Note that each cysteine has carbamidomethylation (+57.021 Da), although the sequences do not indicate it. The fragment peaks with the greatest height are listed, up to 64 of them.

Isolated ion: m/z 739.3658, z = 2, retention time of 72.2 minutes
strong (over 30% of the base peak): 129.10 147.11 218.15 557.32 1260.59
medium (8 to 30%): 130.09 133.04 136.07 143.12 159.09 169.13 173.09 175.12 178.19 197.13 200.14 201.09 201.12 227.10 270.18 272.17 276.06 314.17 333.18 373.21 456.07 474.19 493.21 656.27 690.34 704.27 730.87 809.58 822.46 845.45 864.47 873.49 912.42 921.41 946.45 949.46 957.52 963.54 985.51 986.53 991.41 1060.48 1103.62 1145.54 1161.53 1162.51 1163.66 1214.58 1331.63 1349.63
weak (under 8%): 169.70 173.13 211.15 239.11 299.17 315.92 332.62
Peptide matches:
1. VGLMRPPAYCDAK [confident]
Elemental formula: C64H104N18O18S2
Error: -3.2 ppm
Matched intensity: 58%
Cleavages seen: 7 of 12
Source protein: Annexin A6 (ANXA6, P08133)
Neutral mass: 1476.717 Da
Order taken from the database: V1-L3, M4-R5, P6-A8
Peak assignments: 129.10 is a2; 130.09 is y1-17; 133.04 is immonium C(cam); 136.07 is immonium Y; 147.11 is y1; 200.14 is y2-18; 201.12 is y2-17; 218.15 is y2; 270.18 is b3; 276.06 is internal CD; 333.18 is y3; 493.21 is y4; 557.32 is b5; 656.27 is y5; 704.27 is internal PPAYCD; 822.46 is b8; 921.41 is y8; 957.52 is a9; 985.51 is b9; 1060.48 is y9-17; 1145.54 is b10; 1260.59 is b11; 1331.63 is b12

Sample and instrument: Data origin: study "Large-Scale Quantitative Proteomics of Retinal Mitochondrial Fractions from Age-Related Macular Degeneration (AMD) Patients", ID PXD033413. Sample: Homo sapiens. The sample: material: retinal pigment epithelium, organelle-enriched fraction; clinical group: early AMD (Minnesota Grading System stage 2). Proteins were cut into peptides with trypsin. Mass spectrometer: Orbitrap Fusion Lumos.